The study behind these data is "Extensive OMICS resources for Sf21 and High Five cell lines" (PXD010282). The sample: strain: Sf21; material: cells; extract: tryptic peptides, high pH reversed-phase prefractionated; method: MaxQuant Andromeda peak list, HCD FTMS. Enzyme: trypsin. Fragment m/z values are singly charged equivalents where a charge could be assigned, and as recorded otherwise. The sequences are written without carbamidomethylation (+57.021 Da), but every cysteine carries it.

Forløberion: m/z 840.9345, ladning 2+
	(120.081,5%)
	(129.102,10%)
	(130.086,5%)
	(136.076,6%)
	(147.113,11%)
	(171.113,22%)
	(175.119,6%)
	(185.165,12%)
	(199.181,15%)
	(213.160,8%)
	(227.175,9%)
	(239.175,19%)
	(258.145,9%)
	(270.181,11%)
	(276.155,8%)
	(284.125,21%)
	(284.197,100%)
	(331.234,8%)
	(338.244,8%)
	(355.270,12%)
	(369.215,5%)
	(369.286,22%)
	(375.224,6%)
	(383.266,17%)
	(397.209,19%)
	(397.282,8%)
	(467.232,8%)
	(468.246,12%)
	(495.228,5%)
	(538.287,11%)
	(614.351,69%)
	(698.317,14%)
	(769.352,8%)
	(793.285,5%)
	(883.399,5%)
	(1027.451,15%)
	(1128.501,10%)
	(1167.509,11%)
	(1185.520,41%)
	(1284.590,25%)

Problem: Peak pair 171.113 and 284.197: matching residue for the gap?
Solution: The observed gap, 113.084, agrees with the residue mass of leucine or isoleucine (L/I), 113.084.

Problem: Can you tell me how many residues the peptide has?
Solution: Its length is 16 residues.

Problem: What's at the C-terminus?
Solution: Lysine (K).

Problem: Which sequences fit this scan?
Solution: IGLIVGTGSNACYVEK
Assignment confidence: confident

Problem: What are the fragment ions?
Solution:
* 129.102 = y1-H2O
* 130.086 = y1-NH3
* 136.076 = imm Y
* 147.113 = y1
* 171.113 = b2
* 185.165 = int IV-CO
* 199.181 = int LI-CO
* 213.160 = int IV
* 227.175 = int LI
* 258.145 = y2-H2O
* 270.181 = int IVG
* 276.155 = y2
* 284.197 = b3
* 369.286 = a4
* 375.224 = y3
* 383.266 = int GLIV
* 397.282 = b4
* 538.287 = y4
* 698.317 = y5
* 769.352 = y6
* 883.399 = y7
* 1027.451 = y9
* 1128.501 = y10
* 1167.509 = y11-H2O
* 1185.520 = y11
* 1284.590 = y12

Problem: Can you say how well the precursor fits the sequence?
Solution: Error -0.5 ppm vs. calculated m/z 840.9349.

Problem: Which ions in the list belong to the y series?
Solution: y1, y2, y3, y4, y5, y6, y7, y9, y10, y11 and y12.